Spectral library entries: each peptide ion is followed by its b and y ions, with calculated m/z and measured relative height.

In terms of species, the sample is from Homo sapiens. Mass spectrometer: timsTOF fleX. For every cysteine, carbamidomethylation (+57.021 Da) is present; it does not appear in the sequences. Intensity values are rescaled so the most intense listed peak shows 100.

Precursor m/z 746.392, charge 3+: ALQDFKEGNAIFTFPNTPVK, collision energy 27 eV
246.181|58 [y2]
502.246|34 [b9^2]
525.785|39 [y9^2]
537.764|53 [b10^2]
558.325|18 [y5]
575.282|36 [b5]
582.327|23 [y10^2]
594.306|100 [b11^2]
655.377|34 [y6]
667.841|42 [b12^2]
802.446|59 [y7]
903.493|30 [y8]
947.970|34 [b17^2]
1050.562|25 [y9]
1074.521|6 [b10]
1187.605|21 [b11]
1582.790|25 [b14]

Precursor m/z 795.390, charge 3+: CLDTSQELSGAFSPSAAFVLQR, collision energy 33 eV
389.149|37 [b3]
416.262|65 [y3]
494.782|89 [y9^2]
515.330|44 [y4]
538.298|100 [y10^2]
577.229|70 [b5]
611.833|66 [y11^2]
662.398|44 [y5]
705.287|77 [b6]
733.436|86 [y6]
804.473|56 [y7]
834.330|57 [b7]
891.505|12 [y8]
947.414|70 [b8]
988.557|75 [y9]
1075.589|41 [y10]
1162.505|60 [b11]
1222.658|22 [y11]
1309.573|38 [b12]
1396.605|43 [b13]

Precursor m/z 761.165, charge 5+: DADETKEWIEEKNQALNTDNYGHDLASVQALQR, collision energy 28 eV
308.182|87 [y5^2]
416.262|56 [y3]
487.299|62 [y4]
544.748|51 [b9^2]
615.357|42 [y5]
714.426|24 [y6]
786.400|100 [y14^2]
789.326|17 [b7]
801.458|47 [y7]
843.913|51 [y15^2]
950.950|64 [b16^2]
951.459|96 [y17^2]
1007.971|68 [b17^2]
1088.490|26 [b9]
1228.617|7 [y22^2]

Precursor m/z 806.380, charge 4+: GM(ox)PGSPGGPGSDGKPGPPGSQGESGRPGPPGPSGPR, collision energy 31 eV
446.170|40 [b5]
513.278|43 [y5]
600.245|45 [b7]
657.266|100 [b8]
766.882|42 [y16^2]
802.362|62 [b19^2]
810.398|37 [y17^2]
887.435|57 [y19^2]
1012.998|39 [y22^2]
1105.557|40 [y24^2]
1198.516|35 [b14]

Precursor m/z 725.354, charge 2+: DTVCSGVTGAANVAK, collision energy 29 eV
316.150|43 [b3]
502.298|22 [y5]
573.336|53 [y6]
630.357|24 [y7]
719.303|28 [b7]
731.405|27 [y8]
820.351|100 [b8]
887.495|26 [y10]
974.527|48 [y11]
1019.446|47 [b11]
1134.557|9 [y12]
1232.558|40 [b13]

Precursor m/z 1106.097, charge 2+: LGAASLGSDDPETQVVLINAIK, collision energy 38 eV
331.234|100 [y3]
400.219|69 [b5]
445.277|77 [y4]
570.325|54 [b7]
657.357|51 [b8]
671.445|61 [y6]
770.513|34 [y7]
772.384|31 [b9]
869.582|64 [y8]
887.411|96 [b10]

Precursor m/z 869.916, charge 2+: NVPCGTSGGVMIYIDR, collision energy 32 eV
214.119|100 [b2]
311.171|29 [b3]
566.293|90 [y4]
629.271|56 [b6]
679.377|44 [y5]
716.303|23 [b7]

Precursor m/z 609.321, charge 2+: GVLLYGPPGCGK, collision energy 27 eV
270.181|67 [b3]
383.265|25 [b4]
421.186|27 [y4]
518.239|10 [y5]
546.329|12 [b5]
603.350|32 [b6]
615.292|44 [y6]
672.313|100 [y7]
797.456|30 [b8]
835.377|63 [y8]
948.461|24 [y9]
1014.508|11 [b10]
1061.545|4 [y10]